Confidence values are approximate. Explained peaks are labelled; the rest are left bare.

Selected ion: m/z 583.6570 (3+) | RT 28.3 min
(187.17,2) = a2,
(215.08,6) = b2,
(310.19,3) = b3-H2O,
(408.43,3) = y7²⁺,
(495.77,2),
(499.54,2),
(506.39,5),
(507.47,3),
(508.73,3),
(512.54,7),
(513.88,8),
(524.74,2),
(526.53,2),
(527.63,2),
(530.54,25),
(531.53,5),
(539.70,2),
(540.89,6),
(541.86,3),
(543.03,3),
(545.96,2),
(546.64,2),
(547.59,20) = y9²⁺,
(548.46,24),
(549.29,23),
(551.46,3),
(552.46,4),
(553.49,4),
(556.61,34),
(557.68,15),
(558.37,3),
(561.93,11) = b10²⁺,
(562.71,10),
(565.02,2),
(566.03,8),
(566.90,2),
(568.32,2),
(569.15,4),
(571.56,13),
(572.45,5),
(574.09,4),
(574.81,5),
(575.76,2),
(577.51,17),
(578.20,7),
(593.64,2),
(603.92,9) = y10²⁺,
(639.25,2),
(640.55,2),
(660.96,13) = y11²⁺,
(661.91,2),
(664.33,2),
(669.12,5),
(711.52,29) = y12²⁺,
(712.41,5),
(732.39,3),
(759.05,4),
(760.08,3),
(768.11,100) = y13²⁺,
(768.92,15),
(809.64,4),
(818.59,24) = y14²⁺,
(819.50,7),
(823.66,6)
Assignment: ITLTNIYDSTQKPVR (99%)
PTMs: none
Formula: C77H129N21O25
Share of listed intensity explained: 40%
Bonds covered: 8 of 14
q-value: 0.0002
Measured neutral mass: 1747.949 Da
Residues the ladder does not order: Y7-D8, S9-T10, Q11-R15

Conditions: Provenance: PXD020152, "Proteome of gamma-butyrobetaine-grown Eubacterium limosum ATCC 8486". Source organism: Eubacterium limosum. Enzyme: trypsin. Data acquired on Orbitrap Fusion. The fragment scans are low resolution (about ±0.5 m/z).